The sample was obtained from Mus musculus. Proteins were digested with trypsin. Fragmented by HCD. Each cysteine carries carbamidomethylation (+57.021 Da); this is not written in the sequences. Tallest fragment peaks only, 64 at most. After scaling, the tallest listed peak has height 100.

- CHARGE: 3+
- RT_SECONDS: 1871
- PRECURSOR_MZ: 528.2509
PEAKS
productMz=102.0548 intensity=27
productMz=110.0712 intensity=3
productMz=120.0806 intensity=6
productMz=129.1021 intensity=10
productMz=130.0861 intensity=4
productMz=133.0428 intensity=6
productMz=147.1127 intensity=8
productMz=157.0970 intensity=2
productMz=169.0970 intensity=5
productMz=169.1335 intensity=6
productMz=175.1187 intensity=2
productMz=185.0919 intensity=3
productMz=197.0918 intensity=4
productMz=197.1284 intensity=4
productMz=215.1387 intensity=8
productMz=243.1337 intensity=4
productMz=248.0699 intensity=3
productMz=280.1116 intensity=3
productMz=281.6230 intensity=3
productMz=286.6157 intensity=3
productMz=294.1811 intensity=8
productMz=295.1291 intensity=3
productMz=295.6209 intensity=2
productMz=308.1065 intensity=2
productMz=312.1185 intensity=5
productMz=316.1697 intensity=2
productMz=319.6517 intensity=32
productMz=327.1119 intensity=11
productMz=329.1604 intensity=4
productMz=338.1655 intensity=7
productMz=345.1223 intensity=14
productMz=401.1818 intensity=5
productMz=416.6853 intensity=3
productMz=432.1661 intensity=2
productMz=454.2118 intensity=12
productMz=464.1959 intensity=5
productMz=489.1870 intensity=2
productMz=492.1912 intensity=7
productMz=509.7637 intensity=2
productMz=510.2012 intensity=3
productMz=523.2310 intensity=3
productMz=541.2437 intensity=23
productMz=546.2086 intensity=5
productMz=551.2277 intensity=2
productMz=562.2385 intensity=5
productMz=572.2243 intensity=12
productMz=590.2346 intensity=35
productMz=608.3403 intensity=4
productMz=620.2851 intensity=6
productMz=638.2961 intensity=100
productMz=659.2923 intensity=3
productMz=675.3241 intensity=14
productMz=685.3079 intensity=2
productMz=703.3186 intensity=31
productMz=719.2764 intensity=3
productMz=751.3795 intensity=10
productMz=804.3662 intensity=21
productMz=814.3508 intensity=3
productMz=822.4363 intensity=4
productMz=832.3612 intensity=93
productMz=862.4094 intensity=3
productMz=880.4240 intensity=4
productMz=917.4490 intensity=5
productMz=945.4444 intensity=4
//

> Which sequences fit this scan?
CRDGTIEIPSCFK (high)

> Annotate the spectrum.
m/z 102.0548: imm(E)
m/z 120.0806: imm(F)
m/z 129.1021: y1-H2O
m/z 130.0861: y1-NH3
m/z 133.0428: a1
m/z 147.1127: y1
m/z 157.0970: internal PS-CO
m/z 185.0919: internal PS
m/z 197.1284: internal TI-H2O
m/z 215.1387: internal TI
m/z 243.1337: internal IE
m/z 248.0699: internal SC
m/z 280.1116: internal CF-CO
m/z 286.6157: b5-H2O^2
m/z 294.1811: y2
m/z 295.6209: b5^2
m/z 308.1065: internal CF
m/z 319.6517: y5^2
m/z 327.1119: internal PSC-H2O
m/z 345.1223: internal PSC
m/z 416.6853: b7^2
m/z 432.1661: b3
m/z 454.2118: y3
m/z 489.1870: b4
m/z 492.1912: internal PSCF
m/z 523.2310: y4-H2O
m/z 541.2437: y4
m/z 562.2385: a5
m/z 572.2243: b5-H2O
m/z 590.2346: b5
m/z 620.2851: y5-H2O
m/z 638.2961: y5
m/z 675.3241: a6
m/z 685.3079: b6-H2O
m/z 703.3186: b6
m/z 751.3795: y6
m/z 804.3662: a7
m/z 814.3508: b7-H2O
m/z 832.3612: b7
m/z 862.4094: y7-H2O
m/z 880.4240: y7
m/z 917.4490: a8
m/z 945.4444: b8

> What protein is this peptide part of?
Beta-2-glycoprotein 1 (Apoh, Q01339), residues 315 to 327 (shared; other genes: 1).

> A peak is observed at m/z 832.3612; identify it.
The ion b7 gives the peak at m/z 832.3612; it corresponds to the first 7 residues (CRDGTIE), charge 1+.

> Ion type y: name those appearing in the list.
y1, y2, y3, y4, y5, y6 and y7.

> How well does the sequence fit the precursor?
m/z calculated: 528.2499. Resulting error: +1.8 ppm.